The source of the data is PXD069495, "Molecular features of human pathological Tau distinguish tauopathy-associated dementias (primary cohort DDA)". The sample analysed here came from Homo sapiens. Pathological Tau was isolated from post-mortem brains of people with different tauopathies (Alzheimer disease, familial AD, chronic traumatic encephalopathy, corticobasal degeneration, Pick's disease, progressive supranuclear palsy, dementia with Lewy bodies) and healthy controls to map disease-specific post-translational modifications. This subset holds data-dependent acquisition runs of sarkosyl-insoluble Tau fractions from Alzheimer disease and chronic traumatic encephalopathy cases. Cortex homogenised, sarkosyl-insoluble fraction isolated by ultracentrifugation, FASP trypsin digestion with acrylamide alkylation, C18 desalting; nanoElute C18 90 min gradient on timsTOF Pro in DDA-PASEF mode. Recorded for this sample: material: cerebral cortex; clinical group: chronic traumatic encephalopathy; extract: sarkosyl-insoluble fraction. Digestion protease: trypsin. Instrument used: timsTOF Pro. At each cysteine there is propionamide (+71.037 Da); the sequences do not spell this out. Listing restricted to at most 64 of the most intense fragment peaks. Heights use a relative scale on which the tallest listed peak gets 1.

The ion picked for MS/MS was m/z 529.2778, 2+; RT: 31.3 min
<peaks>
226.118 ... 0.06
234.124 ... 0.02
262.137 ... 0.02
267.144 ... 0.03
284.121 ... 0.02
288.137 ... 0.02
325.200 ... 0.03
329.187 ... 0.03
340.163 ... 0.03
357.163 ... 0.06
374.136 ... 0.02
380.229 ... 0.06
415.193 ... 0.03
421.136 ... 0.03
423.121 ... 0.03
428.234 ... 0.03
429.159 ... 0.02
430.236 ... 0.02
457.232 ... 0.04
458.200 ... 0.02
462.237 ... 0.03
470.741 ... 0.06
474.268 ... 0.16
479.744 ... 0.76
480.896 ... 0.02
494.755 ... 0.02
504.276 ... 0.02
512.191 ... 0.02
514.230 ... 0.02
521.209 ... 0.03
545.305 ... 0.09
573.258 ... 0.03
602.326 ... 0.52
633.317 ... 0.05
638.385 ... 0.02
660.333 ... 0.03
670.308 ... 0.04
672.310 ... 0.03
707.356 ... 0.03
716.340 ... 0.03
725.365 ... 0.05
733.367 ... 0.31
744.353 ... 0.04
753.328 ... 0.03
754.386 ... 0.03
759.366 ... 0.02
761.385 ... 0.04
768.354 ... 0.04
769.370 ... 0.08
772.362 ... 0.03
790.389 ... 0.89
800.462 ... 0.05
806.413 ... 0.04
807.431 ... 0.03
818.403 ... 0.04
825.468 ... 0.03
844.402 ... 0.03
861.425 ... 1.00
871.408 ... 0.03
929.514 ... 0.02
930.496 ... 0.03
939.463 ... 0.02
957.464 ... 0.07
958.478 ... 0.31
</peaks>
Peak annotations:
226.118	int PAG
470.741	y10-H2O^2
474.268	y4
479.744	y10^2
545.305	y5
602.326	y6
716.340	y7-NH3
733.367	y7
754.386	b9
790.389	y8
844.402	y9-NH3
861.425	y9
958.478	y10
Likeliest peptide: VPAGMGAGLER
Certainty: very high, 99%
Formula: C44H76N14O14S; Calculated mass: 1056.5386 Da; Bond coverage: 8 of 10; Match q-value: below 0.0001; Source protein: Heterogeneous nuclear ribonucleoprotein M (HNRNPM, P52272); Species: Homo sapiens; Precursor neutral mass: 1056.541 Da; Residues whose order the peaks leave open: G8-L9, E10-R11